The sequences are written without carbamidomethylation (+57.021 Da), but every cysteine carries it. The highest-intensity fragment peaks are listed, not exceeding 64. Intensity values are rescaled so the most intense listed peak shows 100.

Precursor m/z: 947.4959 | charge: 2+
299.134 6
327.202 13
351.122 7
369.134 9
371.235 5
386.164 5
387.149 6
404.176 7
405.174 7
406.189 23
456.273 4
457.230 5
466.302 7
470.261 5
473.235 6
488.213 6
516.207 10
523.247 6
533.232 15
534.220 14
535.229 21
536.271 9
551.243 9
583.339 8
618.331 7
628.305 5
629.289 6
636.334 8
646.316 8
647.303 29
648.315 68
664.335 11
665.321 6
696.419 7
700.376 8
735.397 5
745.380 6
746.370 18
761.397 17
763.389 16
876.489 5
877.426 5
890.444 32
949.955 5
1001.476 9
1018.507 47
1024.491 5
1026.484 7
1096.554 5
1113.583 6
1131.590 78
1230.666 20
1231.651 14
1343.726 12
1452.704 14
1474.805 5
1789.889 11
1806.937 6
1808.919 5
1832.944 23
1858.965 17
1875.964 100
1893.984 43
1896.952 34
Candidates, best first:
#1 QSTSFLVLQEILESDGK: 0.99
Modifications: none; Calculated monoisotopic mass: 1892.9731 Da; Error: +2.2 ppm; Explained intensity: 59%; Bond coverage: 10 of 16; Source protein: PDZ and LIM domain protein 1 (Pdlim1, O70400); Residues: 210-226; Species: Mus musculus; Neutral mass: 1892.977 Da; Order taken from the database: Q1-S4, S14-K17
Ions assigned:
299.13: b3-H2O+
386.16: b4-H2O+
387.15: b4-NH3+
404.18: b4+
406.19: y4+
470.26: internal VLQE
523.25: a5+
533.23: b5-H2O+
534.22: b5-NH3+
535.23: y5+
551.24: b5+
636.33: a6+
646.32: b6-H2O+
647.30: b6-NH3+
648.32: y6+
664.34: b6+
735.40: a7+
745.38: b7-H2O+
746.37: b7-NH3+
761.40: y7+
763.39: b7+
876.49: b8+
890.44: y8+
1001.48: y9-NH3+
1018.51: y9+
1113.58: y10-H2O+
1131.59: y10+
1230.67: y11+
1343.73: y12+
1893.98: p+

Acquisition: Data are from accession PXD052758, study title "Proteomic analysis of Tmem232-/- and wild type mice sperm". Sample organism: Mus musculus. The sample: material: sperm from caudal epididymis; time: 8 weeks old; multiplexed genotypes: Tmem232 knockout and wild type. The proteins had been digested by trypsin. The spectra were recorded on timsTOF Pro. Fragment m/z values are singly charged equivalents where a charge could be assigned, and as recorded otherwise.